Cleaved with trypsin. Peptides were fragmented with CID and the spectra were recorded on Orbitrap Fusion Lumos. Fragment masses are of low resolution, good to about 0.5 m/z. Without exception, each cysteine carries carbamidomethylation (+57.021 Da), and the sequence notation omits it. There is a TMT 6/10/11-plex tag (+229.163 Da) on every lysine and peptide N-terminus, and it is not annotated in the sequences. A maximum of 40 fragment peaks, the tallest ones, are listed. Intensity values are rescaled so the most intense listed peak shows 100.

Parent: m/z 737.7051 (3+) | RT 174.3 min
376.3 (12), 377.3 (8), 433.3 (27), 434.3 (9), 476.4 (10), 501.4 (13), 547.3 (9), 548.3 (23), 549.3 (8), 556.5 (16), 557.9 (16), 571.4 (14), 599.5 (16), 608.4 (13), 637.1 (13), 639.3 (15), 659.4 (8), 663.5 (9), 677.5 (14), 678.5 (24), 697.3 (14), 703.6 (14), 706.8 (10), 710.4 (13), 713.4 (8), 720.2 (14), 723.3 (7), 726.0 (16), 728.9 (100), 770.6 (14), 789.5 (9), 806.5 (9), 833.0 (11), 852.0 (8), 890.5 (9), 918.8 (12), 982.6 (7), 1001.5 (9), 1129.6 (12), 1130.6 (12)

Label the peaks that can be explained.
376.3 y1 | 433.3 y2 | 548.3 y3 | 677.5 y4 | 806.5 y5 | 723.3 y10++ | 547.3 b3 | 710.4 b4 | 982.6 b7 | 1129.6 b8 | 703.6 b10++ | 556.5 b8-H2O++ | 434.3 y2 iso1 | 549.3 y3 iso1

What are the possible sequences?
  VAFYGQSFFEEEDGK	99%

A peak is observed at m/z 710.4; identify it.
m/z 710.4: b4, the first 4 residues (VAFY), charge 1+.